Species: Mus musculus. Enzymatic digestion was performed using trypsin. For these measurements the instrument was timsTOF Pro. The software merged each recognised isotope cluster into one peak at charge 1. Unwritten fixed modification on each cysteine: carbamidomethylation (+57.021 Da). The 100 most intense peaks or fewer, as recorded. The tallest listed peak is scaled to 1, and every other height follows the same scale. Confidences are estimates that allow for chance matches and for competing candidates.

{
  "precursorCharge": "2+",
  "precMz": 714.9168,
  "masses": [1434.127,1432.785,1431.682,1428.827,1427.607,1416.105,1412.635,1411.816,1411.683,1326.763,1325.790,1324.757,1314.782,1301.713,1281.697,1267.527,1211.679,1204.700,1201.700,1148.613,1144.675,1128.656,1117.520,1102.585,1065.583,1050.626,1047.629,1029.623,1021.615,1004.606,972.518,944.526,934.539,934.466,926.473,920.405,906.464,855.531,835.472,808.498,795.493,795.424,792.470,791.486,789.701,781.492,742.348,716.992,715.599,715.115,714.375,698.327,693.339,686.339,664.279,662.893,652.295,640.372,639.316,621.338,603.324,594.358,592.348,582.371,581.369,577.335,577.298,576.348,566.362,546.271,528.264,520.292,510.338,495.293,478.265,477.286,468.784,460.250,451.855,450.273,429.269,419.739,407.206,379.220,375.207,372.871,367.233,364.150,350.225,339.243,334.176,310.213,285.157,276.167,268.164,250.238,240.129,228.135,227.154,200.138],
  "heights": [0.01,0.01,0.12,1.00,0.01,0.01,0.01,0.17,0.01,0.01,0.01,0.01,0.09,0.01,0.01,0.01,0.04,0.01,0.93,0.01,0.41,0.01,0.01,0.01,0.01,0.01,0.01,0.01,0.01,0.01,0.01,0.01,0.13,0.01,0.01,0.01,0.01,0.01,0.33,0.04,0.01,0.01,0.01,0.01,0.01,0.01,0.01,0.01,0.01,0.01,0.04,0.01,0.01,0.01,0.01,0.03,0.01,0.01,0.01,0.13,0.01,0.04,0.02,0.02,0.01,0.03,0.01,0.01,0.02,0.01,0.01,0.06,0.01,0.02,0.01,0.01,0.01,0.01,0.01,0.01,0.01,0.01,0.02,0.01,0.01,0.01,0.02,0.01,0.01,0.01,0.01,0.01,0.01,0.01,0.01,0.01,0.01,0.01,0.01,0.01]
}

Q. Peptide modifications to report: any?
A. Yes, this peptide has hydroxyisobutyrylation on K7.

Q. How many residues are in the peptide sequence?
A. Number of residues: 12.

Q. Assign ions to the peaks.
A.
ion	m/z
prec+	1428.827
y10+	1201.700
y9+	1144.675
y6+	835.472
y7+	934.539
y5+	621.338
y11+	1314.782
y4+	520.292
b6+	594.358
b7+	808.498
b10++	577.335
y3+	407.206
b5+	495.293
y10-H2O++	592.348
int. GPLV	367.233
int. PLV	310.213
b2+	228.135
b5-NH3+	478.265
y2+	276.167
b3+	285.157
b6-H2O+	576.348
y8+	1047.629
int. IGP	268.164
b9-H2O+	1004.606
int. K(hib)TI	429.269
a2+	200.138
y5-H2O+	603.324
y8-H2O+	1029.623
b5-H2O+	477.286

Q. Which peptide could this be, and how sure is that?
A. NIGPLVK(hib)TIMTR (confidence 0.90)

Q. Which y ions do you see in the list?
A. y2, y3, y4, y5, y6, y7, y8, y9, y10 and y11.

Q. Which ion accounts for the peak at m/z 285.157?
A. The peak at m/z 285.157 comes from b3+, that is, the first 3 residues (NIG), charge 1+.